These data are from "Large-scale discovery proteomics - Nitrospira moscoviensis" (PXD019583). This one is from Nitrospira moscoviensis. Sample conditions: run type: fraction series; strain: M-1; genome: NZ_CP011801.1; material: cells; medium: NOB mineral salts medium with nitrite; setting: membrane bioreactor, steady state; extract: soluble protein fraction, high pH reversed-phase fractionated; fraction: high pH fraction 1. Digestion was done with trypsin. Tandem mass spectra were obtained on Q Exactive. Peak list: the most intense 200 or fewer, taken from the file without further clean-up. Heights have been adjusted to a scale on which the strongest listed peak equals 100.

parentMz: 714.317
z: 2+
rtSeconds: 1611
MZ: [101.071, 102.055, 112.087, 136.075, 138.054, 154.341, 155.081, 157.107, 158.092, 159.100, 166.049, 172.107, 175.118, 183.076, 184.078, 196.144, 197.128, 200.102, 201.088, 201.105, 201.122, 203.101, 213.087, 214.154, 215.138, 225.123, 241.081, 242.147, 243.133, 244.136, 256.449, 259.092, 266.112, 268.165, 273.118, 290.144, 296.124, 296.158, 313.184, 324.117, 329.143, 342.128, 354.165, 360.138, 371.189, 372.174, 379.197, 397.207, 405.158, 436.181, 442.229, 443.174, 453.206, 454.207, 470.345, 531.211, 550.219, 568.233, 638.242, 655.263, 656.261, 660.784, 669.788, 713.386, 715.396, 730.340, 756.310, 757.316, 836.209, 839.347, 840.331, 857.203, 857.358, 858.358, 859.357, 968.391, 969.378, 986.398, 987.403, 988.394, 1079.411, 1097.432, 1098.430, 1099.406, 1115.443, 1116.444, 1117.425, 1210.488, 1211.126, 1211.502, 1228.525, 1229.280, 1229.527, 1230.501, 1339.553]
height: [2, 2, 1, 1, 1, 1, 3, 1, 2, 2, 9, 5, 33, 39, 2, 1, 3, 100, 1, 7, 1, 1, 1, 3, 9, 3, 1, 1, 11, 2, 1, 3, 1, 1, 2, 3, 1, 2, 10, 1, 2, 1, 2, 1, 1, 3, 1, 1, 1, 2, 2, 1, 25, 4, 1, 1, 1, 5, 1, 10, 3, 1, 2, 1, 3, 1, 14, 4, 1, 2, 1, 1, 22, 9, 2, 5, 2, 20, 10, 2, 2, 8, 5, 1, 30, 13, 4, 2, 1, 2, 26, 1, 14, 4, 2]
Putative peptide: AQIEETTSDYDR
Confidence: high, 99%
Lower-ranked matches: none
Elemental formula: C58H90N16O26
Calculated monoisotopic mass: 1426.6212 Da
Share of listed intensity explained: 88%
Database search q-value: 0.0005
Precursor neutral mass: 1426.619 Da
Peak labels: 175.12 y1; 290.14 y2; 453.21 y3; 568.23 y4; 655.26 y5; 756.31 y6; 857.36 y7; 986.40 y8; 1115.44 y9; 1228.53 y10; 200.10 b2; 313.18 b3; 442.23 b4; 157.11 y1-H2O; 158.09 y1-NH3; 273.12 y2-NH3; 436.18 y3-NH3; 550.22 y4-H2O; 638.24 y5-NH3; 839.35 y7-H2O; 840.33 y7-NH3; 968.39 y8-H2O; 969.38 y8-NH3; 1097.43 y9-H2O; 1339.55 y11-NH3; 669.79 y11-H2O++; 183.08 b2-NH3; 296.16 b3-NH3; 172.11 a2; 203.10 int(TT); 214.15 int(QI-CO); 215.14 int(IE-CO); 225.12 int(IE-H2O); 241.08 int(EE-H2O); 242.15 int(QI); 243.13 int(IE); 259.09 int(EE); 342.13 int(EET-H2O); 354.17 int(IEE-H2O); 360.14 int(EET); 371.19 int(QIE); 372.17 int(IEE); 405.16 int(TTSD); 101.07 immonium Q; 102.06 immonium E; 112.09 immonium R-NH3; 136.08 immonium Y; 184.08 b2-NH3 13C; 201.11 b2 13C; 244.14 int(IE) 13C; 454.21 y3 13C; 656.26 y5 13C; 757.32 y6 13C; 858.36 y7 13C; 859.36 y7 13C2; 987.40 y8 13C; 1098.43 y9-H2O 13C; 1116.44 y9 13C; 1229.53 y10 13C